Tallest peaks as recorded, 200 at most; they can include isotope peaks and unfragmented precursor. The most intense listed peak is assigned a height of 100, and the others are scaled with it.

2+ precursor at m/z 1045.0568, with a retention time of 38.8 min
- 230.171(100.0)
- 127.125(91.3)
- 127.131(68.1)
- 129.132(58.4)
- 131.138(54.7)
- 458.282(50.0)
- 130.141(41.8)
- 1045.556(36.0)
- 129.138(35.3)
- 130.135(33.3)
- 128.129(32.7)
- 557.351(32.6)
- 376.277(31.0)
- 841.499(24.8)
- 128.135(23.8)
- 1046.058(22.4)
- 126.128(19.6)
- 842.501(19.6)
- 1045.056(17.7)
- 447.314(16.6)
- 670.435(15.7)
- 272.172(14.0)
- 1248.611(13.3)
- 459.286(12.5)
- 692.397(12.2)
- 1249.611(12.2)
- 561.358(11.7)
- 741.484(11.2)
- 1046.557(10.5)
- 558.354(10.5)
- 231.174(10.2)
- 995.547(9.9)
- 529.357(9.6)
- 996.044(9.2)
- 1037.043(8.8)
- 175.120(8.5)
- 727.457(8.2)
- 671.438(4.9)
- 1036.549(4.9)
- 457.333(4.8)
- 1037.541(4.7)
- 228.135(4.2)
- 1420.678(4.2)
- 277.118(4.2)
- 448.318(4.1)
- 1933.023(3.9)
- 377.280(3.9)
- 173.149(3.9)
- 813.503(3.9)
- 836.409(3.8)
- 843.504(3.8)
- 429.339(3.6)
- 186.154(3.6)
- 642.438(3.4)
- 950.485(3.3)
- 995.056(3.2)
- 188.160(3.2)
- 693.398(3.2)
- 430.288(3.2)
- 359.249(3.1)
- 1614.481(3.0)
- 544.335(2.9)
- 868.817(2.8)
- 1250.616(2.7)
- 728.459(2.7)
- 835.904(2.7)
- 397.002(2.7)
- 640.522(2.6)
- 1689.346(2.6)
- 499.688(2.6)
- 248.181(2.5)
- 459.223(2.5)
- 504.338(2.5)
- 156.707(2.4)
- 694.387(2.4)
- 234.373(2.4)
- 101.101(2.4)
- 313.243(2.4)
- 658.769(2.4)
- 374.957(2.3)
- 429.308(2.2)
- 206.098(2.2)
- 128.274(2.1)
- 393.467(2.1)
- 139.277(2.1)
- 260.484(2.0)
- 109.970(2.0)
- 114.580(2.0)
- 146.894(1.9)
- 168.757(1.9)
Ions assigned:
ion	m/z
y1	376.277
y2	447.314
y3	561.358
y4	692.397
y6	950.485
y9	1248.611
b1	458.282
b2	557.351
b3	670.435
b4	727.457
b5	841.499
y1-NH3	359.249
y3-NH3	544.335
a1	430.288
a2	529.357
a3	642.438
a5	813.503
p-NH3++	1036.549
p++	1045.056
tag ion	230.171
reporter ion	126.128
reporter ion	127.125
reporter ion	127.131
reporter ion	128.129
reporter ion	128.135
reporter ion	129.132
reporter ion	129.138
reporter ion	130.135
reporter ion	130.141
reporter ion	131.138
tag ion isotope	231.174
y1 isotope	377.280
y2 isotope	448.318
b1 isotope	459.286
b2 isotope	558.354
b3 isotope	671.438
y4 isotope	693.398
b4 isotope	728.459
b5 isotope	842.501
b5 2nd isotope	843.504
p-NH3++ isotope	1037.043
p-NH3++ 2nd isotope	1037.541
p++ isotope	1045.556
p++ 2nd isotope	1046.058
p++ 3rd isotope	1046.557
y9 isotope	1249.611
y9 2nd isotope	1250.616
Call: (+229.16)-K(+100.02)VLGNPSNEEMNAK(+229.16) (0.90)
Molecular formula: C83[13C]8H151N21[15N]2O30S | Calculated monoisotopic mass: 2088.0927 Da | Protein match: Myosin light chain 1/3, skeletal muscle isoform (Myl1, P05977) | Residues: 87-100 | Species: Mus musculus

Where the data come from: Origin (species): Mus musculus. Experimental condition: strain: C57BL/6 background; material: tibialis anterior muscle; health: mixed: healthy and Duchenne muscular dystrophy models; multiplexed genotypes: wild type, mdx, mdx52 (3 mice each); fraction: IEF fraction 36. Proteins were subjected to digestion with trypsin. Instrument: Q Exactive; fragmentation: HCD.